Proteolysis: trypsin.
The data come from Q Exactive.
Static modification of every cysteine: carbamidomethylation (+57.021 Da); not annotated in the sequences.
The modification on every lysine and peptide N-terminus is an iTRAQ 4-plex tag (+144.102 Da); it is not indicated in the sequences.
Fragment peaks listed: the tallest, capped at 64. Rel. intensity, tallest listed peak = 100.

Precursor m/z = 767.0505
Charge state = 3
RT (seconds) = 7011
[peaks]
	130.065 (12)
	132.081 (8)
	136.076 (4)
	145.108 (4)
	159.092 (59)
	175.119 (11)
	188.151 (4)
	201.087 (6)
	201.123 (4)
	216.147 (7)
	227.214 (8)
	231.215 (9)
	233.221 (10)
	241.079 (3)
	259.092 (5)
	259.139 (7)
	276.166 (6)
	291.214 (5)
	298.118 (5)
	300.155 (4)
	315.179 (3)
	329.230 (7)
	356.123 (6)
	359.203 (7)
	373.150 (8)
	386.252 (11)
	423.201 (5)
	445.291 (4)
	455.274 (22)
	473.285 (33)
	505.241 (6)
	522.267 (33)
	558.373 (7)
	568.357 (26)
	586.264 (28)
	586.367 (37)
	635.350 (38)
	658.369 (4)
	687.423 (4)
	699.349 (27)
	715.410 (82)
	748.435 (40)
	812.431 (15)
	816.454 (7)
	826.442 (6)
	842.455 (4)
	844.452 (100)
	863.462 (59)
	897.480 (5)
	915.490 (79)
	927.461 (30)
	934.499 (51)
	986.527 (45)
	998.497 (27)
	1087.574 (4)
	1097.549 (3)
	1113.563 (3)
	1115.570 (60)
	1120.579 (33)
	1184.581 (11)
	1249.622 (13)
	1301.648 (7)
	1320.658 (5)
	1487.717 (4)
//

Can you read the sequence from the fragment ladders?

Charge 3+ and m/z 767.0505 put the neutral mass of the precursor at 2298.130 Da.

The y-ion series, read from the C-terminus, with a start of 19.018 (water plus a proton):
y1 175.119: +156.101 = R
y2 276.166: +101.047 = T
y3 423.201: +147.035 = M(+15.99)
y4 586.264: +163.063 = Y
y5 699.349: +113.085 = L/I
y6 812.431: +113.082 = L/I
y7 927.461: +115.030 = D
y8 998.497: +71.036 = A
y9 1184.581: +186.084 = W
From: last y ion; to: whole peptide (MH+); difference: 1114.56 = a gap that this step does not resolve

With a proton (1.007) as the starting point, the b ladder from the N-terminus reads:
b1 216.147: +215.140 = A with the terminal +144.10
b2 329.230: +113.083 = L/I
b3 386.252: +57.022 = G
b4 473.285: +87.033 = S
b5 586.367: +113.082 = L/I
b6 715.410: +129.043 = E
b7 844.452: +129.042 = E
b8 915.490: +71.038 = A
b9 986.527: +71.037 = A
b10 1115.570: +129.043 = E
b11 1301.648: +186.078 = W
b ion 1487.717: +186.069 = a gap (could be W, or A + D, or E + G, in either order)

The peptide assignment is ALGSLEEAAEWADILYM[+15.9949]TR, for which the calculated mass is 2298.132 Da. Telling L from I takes more than these masses.

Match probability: 0.99
Fragment annotation: 136.076 is immonium Y, 145.108 is intact tag, 159.092 is immonium W, 175.119 is y(1), 188.151 is a(1), 201.087 is int(EA), 201.123 is int(SL), 216.147 is b(1), 259.092 is int(EE), 259.139 is y(2)-17, 276.166 is y(2), 300.155 is int(ADI), 329.230 is b(2), 359.203 is y(3)-64, 373.150 is int(WAD), 386.252 is b(3), 423.201 is y(3), 445.291 is a(4), 455.274 is b(4)-18, 473.285 is b(4), 522.267 is y(4)-64, 558.373 is a(5), 568.357 is b(5)-18, 586.264 is y(4), 586.367 is b(5), 635.350 is y(5)-64, 699.349 is y(5), 715.410 is b(6), 748.435 is y(6)-64, 812.431 is y(6), 816.454 is a(7), 826.442 is b(7)-18, 844.452 is b(7), 863.462 is y(7)-64, 897.480 is b(8)-18, 915.490 is b(8), 927.461 is y(7), 934.499 is y(8)-64, 986.527 is b(9), 998.497 is y(8), 1087.574 is a(10), 1097.549 is b(10)-18, 1115.570 is b(10), 1120.579 is y(9)-64, 1184.581 is y(9), 1249.622 is y(10)-64, 1301.648 is b(11), 1320.658 is y(11)-64, 1487.717 is b(13)